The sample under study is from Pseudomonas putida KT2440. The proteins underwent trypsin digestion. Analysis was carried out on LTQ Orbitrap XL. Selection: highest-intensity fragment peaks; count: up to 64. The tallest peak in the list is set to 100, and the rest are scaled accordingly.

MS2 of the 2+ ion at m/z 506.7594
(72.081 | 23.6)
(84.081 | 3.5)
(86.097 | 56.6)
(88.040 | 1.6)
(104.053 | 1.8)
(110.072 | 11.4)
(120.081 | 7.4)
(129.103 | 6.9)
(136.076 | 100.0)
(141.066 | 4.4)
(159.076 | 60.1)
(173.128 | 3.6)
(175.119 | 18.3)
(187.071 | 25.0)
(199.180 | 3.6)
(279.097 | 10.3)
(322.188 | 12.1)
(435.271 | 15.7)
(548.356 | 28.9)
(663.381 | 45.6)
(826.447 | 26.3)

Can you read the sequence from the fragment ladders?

A neutral mass of 1011.504 Da follows from the precursor at m/z 506.7594 with charge 2+.

y ladder, read from the C-terminal end, beginning with water plus a proton (19.018):
y1 175.119: +156.101 = R
y2 322.188: +147.069 = F
y3 435.271: +113.083 = L/I
y4 548.356: +113.085 = L/I
y5 663.381: +115.025 = D
y6 826.447: +163.066 = Y
Last y ion to whole peptide (MH+): 186.06 = maybe W, or A + D, or E + G; order not shown

Combined: {186.06}YDLLFR. These steps give only the mass of each gap. Leu and Ile weigh the same, so both are written L.

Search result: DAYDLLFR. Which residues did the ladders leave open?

186.06 = DA (calculated 186.064)
Peptide mass: 1011.503 Da (calculated).

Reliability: 99%
Annotated peaks: 136.076 [imm(Y)], 159.076 [a2], 86.097 [imm(L/I)], 663.381 [y5], 548.356 [y4], 826.447 [y6], 187.071 [b2], 175.119 [y1], 435.271 [y3], 322.188 [y2], 279.097 [internal-YD], 120.081 [imm(F)], 88.040 [a1]